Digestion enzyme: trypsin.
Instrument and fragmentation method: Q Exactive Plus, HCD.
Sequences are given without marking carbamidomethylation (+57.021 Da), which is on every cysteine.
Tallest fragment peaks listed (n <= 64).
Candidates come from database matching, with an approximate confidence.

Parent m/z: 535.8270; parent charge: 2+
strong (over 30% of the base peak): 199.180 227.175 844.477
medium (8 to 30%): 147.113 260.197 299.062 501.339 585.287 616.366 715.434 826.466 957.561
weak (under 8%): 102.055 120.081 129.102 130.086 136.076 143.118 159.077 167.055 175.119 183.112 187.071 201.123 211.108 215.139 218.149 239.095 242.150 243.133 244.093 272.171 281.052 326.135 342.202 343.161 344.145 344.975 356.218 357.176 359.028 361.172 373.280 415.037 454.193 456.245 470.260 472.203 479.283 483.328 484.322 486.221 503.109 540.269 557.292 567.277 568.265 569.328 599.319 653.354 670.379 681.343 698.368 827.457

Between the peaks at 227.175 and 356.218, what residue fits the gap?
The difference is 129.043, which corresponds to glutamate (E), residue mass 129.043.

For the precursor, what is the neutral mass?
A neutral mass of 1069.639 Da follows from (m/z − 1.00728) × 2.

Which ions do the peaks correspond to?
* 102.055 = imm E
* 129.102 = y1-H2O
* 130.086 = y1-NH3
* 147.113 = y1
* 199.180 = a2
* 215.139 = internal LE-CO
* 227.175 = b2
* 242.150 = internal QL
* 243.133 = internal LE
* 244.093 = internal DQ
* 260.197 = y2
* 326.135 = internal EVD-H2O
* 342.202 = internal LEV
* 343.161 = internal VDQ
* 344.145 = internal EVD
* 356.218 = b3
* 357.176 = internal DQL
* 373.280 = y3
* 456.245 = internal VDQL
* 470.260 = internal DQLL
* 472.203 = internal EVDQ
* 479.283 = y8 2+
* 483.328 = y4-H2O
* 501.339 = y4
* 616.366 = y5
* 670.379 = a6
* 681.343 = b6-NH3
* 698.368 = b6
* 715.434 = y6
* 826.466 = y7-H2O
* 827.457 = y7-NH3
* 844.477 = y7
* 957.561 = y8

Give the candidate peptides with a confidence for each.
LLEVDQLLK
Match confidence: confident, 99%
Other possibilities: n/a

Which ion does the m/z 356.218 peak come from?
For m/z 356.218, the assignment is b3: the first 3 residues (LLE), charge 1+.

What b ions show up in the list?
b2, b3 and b6.